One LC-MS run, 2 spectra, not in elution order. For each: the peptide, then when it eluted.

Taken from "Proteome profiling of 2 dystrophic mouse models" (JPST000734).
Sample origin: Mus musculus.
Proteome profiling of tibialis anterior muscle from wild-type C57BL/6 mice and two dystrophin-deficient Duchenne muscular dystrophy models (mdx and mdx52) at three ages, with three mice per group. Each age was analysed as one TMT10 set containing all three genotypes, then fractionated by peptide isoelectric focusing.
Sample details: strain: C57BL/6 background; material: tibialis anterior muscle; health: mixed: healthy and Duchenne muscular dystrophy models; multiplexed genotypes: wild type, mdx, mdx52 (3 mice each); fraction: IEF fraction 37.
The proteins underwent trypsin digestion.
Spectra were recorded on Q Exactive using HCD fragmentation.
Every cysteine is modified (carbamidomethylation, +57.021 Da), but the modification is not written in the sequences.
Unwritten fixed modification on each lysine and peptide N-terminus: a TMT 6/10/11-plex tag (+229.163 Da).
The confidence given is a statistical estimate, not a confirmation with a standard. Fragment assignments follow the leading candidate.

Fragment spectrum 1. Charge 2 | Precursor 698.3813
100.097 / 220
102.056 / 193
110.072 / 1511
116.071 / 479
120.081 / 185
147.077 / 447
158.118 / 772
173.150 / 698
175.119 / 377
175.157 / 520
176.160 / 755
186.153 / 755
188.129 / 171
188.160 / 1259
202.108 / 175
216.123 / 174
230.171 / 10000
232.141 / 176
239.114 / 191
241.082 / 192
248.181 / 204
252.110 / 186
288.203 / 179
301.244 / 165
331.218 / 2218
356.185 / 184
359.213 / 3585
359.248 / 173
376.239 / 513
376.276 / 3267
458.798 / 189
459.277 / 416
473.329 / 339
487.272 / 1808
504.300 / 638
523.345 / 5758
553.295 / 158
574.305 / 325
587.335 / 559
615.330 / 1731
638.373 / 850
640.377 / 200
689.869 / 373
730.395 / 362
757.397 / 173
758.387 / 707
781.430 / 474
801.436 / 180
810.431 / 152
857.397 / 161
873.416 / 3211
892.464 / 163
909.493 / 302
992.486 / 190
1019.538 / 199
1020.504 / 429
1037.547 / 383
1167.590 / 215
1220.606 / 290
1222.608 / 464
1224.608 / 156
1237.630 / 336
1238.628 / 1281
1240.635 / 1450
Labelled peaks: 102.056 Imm-E | 120.081 Imm-F | 230.171 tag ion | 331.218 a1 | 359.213 b1 | 359.248 y1-NH3 | 376.276 y1 | 459.277 a2 | 487.272 b2 | 523.345 y2 | 587.335 a3 | 615.330 b3 | 638.373 y3 | 689.869 precursor-NH3(2+) | 730.395 a4 | 758.387 b4 | 781.430 y4 | 873.416 b5 | 892.464 y5-NH3 | 909.493 y5 | 1019.538 y6-H2O | 1037.547 y6
Candidate: EQQE[+14.0157]DFK
Certainty: 0.90
RT (min): 31.3

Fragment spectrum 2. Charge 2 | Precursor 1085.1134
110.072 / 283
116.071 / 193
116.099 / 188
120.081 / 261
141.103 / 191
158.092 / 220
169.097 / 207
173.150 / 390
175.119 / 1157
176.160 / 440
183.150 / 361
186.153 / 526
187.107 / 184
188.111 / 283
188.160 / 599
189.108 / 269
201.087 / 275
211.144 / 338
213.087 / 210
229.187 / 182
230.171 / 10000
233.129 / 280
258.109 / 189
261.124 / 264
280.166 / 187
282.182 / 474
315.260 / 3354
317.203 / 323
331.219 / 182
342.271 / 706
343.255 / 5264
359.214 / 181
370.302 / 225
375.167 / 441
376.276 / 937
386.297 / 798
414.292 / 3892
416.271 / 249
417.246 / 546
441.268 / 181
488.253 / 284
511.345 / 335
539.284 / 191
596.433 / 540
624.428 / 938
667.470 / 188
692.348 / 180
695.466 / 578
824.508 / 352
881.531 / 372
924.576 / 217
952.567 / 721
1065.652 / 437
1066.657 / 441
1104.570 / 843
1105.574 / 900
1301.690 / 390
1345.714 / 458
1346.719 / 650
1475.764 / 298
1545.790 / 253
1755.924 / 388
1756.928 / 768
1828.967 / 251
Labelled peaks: 141.103 internal-AP-CO | 158.092 y1-NH3 | 169.097 internal-AP | 175.119 y1 | 183.150 internal-PL-CO | 201.087 internal-AE | 211.144 internal-PL | 230.171 tag ion | 233.129 internal-PY-CO | 258.109 internal-AEG | 261.124 internal-PY | 282.182 internal-APL | 315.260 a1 | 343.255 b1 | 375.167 internal-PYN | 386.297 a2 | 414.292 b2 | 417.246 y3 | 488.253 internal-LPYN | 511.345 b3 | 539.284 internal-PLAEGA | 596.433 a4 | 624.428 b4 | 667.470 a5 | 695.466 b5 | 824.508 b6 | 881.531 b7 | 924.576 a8 | 952.567 b8 | 1065.652 b9 | 1066.657 b9 M+1 | 1104.570 y9 | 1105.574 y9 M+1 | 1345.714 y12 | 1346.719 y12 M+1 | 1545.790 y14 | 1755.924 y16 | 1756.928 y16 M+1
Candidate: IAPLAEGALPYNLAELQ[+0.9840]R
Certainty: 0.95
RT (min): 58.3